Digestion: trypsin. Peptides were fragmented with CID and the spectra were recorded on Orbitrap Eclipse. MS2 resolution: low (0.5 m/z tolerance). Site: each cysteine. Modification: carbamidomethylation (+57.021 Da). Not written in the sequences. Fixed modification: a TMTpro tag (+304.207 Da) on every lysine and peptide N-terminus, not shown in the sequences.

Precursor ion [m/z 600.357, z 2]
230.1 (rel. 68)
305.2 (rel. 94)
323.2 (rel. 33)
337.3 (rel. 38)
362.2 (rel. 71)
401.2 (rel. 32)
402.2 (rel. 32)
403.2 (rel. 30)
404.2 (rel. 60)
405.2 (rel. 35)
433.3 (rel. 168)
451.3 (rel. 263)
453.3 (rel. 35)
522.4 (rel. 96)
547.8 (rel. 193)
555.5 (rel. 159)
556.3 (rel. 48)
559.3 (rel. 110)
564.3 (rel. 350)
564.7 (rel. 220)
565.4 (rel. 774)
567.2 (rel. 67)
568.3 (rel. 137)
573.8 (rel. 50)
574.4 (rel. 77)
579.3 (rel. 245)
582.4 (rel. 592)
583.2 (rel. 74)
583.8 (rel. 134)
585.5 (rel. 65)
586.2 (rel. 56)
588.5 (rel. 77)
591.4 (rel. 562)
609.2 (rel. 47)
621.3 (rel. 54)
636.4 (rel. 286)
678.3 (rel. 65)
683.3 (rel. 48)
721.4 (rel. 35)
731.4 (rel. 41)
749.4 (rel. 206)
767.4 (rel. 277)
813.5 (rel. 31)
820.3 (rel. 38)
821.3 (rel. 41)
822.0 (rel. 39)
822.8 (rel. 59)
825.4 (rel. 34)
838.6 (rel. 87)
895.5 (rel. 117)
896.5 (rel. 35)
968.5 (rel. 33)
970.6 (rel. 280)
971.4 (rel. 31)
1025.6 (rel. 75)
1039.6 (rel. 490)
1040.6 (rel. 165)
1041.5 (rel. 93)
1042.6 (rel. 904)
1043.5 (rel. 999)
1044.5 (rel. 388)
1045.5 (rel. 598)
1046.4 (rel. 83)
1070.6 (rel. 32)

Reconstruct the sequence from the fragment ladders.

The neutral mass of the precursor (m/z 600.357, 2+) is 1198.699 Da.

The y series is read from the C-terminus and starts from water plus a proton (19.018):
y1 451.3: +432.3 = K(+304.21)
y2 522.4: +71.1 = A
y3 579.3: +56.9 = G
y4 636.4: +57.1 = G
y5 767.4: +131.0 = M
y6 838.6: +71.2 = A
Spacing between the final y ion and MH+: 361.1 = G with the terminal +304.21

b ions read from the N-terminal end; the starting point is a proton (1.007):
b1 362.2: +361.2 = G with the terminal +304.21
b2 433.3: +71.1 = A
b3 564.3: +131.0 = M
b4 621.3: +57.0 = G
b5 678.3: +57.0 = G
b6 749.4: +71.1 = A
Delta mass, final b ion to full peptide (MH+ minus water): 432.3 = K(+304.21)

The peptide matched here is GAMGGAK; its mass is calculated as 1198.699 Da.

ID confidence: 99%
Peaks accounted for: 362.2 = b1 | 433.3 = b2 | 451.3 = y1 | 522.4 = y2 | 564.3 = b3 | 579.3 = y3 | 591.4 = p-H2O 2+ | 621.3 = b4 | 636.4 = y4 | 678.3 = b5 | 721.4 = a6 | 731.4 = b6-H2O | 749.4 = b6 | 767.4 = y5 | 838.6 = y6